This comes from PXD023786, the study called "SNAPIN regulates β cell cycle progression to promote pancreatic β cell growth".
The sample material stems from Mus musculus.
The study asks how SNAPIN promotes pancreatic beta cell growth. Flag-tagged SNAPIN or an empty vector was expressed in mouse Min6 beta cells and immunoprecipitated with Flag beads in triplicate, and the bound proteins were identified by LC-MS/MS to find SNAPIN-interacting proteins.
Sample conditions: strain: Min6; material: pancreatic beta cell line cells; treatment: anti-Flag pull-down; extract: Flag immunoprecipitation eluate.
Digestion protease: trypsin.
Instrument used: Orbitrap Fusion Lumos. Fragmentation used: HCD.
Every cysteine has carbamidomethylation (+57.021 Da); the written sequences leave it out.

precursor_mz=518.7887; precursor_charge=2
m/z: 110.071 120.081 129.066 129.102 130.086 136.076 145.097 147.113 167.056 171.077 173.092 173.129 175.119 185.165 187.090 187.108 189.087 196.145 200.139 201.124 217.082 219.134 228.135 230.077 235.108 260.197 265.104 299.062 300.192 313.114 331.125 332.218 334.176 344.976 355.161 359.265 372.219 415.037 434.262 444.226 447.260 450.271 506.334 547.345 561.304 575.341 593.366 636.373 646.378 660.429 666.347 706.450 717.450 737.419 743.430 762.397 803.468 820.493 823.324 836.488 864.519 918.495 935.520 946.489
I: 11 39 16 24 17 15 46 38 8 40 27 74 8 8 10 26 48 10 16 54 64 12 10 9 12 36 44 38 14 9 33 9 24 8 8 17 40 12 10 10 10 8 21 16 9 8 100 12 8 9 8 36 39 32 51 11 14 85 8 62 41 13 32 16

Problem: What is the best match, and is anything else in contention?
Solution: TDNISFVLK
Match confidence: 99%

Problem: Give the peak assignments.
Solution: y(5) = 593.37, y(7) = 820.49, b(2) = 217.08, a(2) = 189.09, Imm-F = 120.08, y(1) = 147.11, y(6) = 706.45, y(2) = 260.20, b(3) = 331.13, y(8) = 935.52, y(1)-H2O = 129.10, int. SFV = 334.18, y(4) = 506.33, y(3) = 359.27, y(1)-NH3 = 130.09, y(7)-NH3 = 803.47, y(8)-NH3 = 918.50, int. ISFV = 447.26, b(3)-H2O = 313.11

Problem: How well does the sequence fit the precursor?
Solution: Computed m/z 518.7873, giving +2.7 ppm error.

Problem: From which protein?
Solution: Tyrosine-protein kinase JAK1 (Jak1, P52332), residues 532 to 540.